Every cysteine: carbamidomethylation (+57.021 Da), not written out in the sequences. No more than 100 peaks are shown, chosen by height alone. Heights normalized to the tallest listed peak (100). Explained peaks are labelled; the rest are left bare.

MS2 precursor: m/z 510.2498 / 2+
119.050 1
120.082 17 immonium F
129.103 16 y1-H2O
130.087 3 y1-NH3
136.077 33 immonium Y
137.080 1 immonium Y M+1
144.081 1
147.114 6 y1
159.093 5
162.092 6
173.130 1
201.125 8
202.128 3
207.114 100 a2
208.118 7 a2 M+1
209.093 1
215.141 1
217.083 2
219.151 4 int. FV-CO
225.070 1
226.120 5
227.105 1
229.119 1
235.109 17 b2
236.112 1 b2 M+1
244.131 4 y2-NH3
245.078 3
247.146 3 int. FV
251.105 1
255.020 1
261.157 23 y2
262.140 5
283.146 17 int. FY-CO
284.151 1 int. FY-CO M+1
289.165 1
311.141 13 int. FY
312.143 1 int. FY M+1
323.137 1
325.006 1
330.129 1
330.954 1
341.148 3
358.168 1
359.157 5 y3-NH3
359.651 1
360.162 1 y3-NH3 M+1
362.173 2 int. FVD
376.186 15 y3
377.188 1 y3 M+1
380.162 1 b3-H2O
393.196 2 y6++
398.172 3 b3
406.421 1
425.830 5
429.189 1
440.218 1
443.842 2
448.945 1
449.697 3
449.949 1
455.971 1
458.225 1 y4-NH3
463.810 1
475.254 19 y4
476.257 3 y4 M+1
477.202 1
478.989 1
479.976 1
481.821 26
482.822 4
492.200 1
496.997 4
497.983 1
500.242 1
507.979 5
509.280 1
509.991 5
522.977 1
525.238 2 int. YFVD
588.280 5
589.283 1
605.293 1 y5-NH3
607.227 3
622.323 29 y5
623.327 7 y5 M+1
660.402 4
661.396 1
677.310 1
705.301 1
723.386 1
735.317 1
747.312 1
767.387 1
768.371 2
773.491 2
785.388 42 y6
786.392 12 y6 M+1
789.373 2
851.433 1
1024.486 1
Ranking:
1. SFYFVDNK, 99%
Mass error: +8.9 ppm; Share of listed intensity explained: 73%; Backbone bonds with an ion: 6 of 7; Species: Homo sapiens

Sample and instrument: The sample analysed here came from Homo sapiens. Dissociation method: HCD.